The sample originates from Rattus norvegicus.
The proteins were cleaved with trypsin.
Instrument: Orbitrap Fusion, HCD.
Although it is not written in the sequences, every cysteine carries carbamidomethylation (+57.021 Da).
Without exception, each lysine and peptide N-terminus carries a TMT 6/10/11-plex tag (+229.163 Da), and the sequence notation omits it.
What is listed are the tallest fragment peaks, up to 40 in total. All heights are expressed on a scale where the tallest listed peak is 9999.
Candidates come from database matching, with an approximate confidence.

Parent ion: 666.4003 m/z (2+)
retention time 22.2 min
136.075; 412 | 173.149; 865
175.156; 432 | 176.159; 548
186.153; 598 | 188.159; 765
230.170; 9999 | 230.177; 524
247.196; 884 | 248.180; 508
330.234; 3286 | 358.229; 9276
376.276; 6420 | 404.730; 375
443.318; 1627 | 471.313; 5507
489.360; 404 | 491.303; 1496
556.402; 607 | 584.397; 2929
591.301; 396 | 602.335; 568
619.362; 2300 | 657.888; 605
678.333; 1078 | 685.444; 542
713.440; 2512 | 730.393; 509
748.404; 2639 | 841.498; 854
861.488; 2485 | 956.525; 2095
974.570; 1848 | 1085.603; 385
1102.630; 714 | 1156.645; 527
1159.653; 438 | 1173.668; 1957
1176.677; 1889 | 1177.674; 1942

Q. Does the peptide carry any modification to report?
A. Negative.

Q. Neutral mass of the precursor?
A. Evaluating 2 × (m/z − 1.00728) gives 1330.786 Da.

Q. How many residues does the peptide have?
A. Residue count: 7.

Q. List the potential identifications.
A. QIIEQDK 0.99

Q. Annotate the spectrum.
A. 230.17 -> tag ion | 358.23 -> b1 | 376.28 -> y1 | 471.31 -> b2 | 330.23 -> a1 | 584.40 -> b3 | 748.40 -> y4 | 713.44 -> b4 | 861.49 -> y5 | 619.36 -> y3 | 956.53 -> b6 | 974.57 -> y6 | 443.32 -> a2 | 491.30 -> y2 | 841.50 -> b5 | 556.40 -> a3 | 657.89 -> p-NH3^2+ | 602.34 -> y3-NH3 | 685.44 -> a4 | 730.39 -> y4-H2O

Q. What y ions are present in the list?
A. y1, y2, y3, y4, y5 and y6.

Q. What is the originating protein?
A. Tight junction protein 2 (Tjp2, A0ABK0LFN1), residues 829 to 835; the same sequence is also encoded elsewhere (other genes: 2).